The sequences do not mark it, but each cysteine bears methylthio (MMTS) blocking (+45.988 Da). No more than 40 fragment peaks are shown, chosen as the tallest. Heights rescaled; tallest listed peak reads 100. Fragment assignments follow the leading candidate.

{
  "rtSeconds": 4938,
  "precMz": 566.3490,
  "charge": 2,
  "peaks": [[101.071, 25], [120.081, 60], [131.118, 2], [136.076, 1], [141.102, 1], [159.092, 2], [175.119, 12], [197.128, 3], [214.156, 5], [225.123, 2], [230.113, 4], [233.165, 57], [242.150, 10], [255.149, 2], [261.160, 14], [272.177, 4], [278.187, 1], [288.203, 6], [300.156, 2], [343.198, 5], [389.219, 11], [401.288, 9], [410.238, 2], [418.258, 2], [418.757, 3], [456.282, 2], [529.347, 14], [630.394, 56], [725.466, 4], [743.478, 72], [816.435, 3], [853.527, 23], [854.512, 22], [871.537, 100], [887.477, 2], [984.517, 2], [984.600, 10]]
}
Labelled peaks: 175.12: y1; 288.20: y2; 401.29: y3; 529.35: y4; 630.39: y5; 743.48: y6; 871.54: y7; 261.16: b2; 389.22: b3; 725.47: y6-H2O; 853.53: y7-H2O; 854.51: y7-NH3; 233.17: a2; 214.16: internal-LQ-CO; 230.11: internal-TQ; 242.15: internal-LQ; 343.20: internal-QLT; 456.28: internal-LQLT; 101.07: immonium Q; 120.08: immonium F
Top candidate: FLQLTQLLR
Posterior probability: 0.99
Monoisotopic mass: 1130.6812 Da
Precursor mass error: +2.0 ppm
Bonds covered: 7 of 8
Observed mass: 1130.683 Da

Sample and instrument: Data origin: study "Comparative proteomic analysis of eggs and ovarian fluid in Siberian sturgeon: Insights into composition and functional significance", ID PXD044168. Source organism: Acipenser baerii. The peptides come from proteins digested with trypsin. Measurements were performed with Orbitrap Exploris 480 as the instrument.